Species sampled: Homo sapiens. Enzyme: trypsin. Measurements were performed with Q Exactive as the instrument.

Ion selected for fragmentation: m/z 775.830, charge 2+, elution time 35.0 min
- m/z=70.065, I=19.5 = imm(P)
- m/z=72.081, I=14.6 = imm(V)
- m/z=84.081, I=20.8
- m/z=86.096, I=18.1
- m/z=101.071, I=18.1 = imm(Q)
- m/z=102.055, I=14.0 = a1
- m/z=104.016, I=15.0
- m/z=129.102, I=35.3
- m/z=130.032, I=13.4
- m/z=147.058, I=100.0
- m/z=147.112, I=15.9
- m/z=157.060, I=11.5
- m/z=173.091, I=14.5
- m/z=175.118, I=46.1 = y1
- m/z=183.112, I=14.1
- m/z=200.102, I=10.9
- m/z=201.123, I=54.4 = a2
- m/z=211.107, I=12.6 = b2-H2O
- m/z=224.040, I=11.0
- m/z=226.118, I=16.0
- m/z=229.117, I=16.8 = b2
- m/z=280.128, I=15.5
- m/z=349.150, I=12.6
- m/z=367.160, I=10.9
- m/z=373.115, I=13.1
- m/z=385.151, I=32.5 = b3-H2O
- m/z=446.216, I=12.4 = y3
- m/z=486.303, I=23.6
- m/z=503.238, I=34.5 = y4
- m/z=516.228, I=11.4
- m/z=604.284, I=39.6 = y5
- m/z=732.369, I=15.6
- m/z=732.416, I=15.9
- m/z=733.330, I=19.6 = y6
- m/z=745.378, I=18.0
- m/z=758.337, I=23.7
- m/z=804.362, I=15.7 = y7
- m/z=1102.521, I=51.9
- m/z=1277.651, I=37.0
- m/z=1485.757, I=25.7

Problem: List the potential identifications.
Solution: EVC[Propionamide]SEQAETGPC[Propionamide]R - very high